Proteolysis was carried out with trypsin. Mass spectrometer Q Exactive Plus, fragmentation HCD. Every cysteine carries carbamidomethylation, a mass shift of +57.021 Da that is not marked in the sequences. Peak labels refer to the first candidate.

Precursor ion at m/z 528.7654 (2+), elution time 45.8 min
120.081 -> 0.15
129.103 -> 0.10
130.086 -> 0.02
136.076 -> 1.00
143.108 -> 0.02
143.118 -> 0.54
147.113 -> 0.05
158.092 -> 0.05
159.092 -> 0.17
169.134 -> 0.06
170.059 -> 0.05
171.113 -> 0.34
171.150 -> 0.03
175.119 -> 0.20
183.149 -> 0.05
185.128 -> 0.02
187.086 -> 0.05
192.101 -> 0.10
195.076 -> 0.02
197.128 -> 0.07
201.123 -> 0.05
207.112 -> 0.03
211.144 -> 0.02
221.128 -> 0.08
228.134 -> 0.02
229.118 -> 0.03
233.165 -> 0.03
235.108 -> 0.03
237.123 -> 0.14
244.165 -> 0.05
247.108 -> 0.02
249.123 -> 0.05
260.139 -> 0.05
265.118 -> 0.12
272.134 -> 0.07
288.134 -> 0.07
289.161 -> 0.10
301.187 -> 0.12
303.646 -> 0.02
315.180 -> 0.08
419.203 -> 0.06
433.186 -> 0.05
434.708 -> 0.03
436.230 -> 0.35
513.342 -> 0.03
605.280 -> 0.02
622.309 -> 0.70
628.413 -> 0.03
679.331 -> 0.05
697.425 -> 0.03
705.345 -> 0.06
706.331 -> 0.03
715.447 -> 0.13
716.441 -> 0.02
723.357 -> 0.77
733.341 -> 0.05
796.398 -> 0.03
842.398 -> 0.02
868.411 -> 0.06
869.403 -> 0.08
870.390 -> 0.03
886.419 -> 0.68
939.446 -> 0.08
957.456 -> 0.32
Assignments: 175.119 -> y1 +R; 289.161 -> y2 +N; 436.230 -> y3 +F; 622.309 -> y4 +W; 723.357 -> y5 +T; 886.419 -> y6 +Y; 957.456 -> y7 +A; 171.113 -> b2 +VA; 158.092 -> y1-NH3; 272.134 -> y2-NH3; 419.203 -> y3-NH3; 605.280 -> y4-NH3; 705.345 -> y5-H2O; 706.331 -> y5-NH3; 868.411 -> y6-H2O; 434.708 -> y6-H2O++; 939.446 -> y7-H2O; 143.118 -> a2; 207.112 -> internal-AY-CO; 235.108 -> internal-AY; 237.123 -> internal-YT-CO; 247.108 -> internal-YT-H2O; 260.139 -> internal-TW-CO; 265.118 -> internal-YT; 288.134 -> internal-TW; 120.081 -> immonium F; 136.076 -> immonium Y; 159.092 -> immonium W
Leading candidate: VAYTWFNR
Estimated probability: 0.99
Modified residues: none; Formula: C51H69N13O12; Share of listed intensity explained: 78%; Precursor neutral mass: 1055.516 Da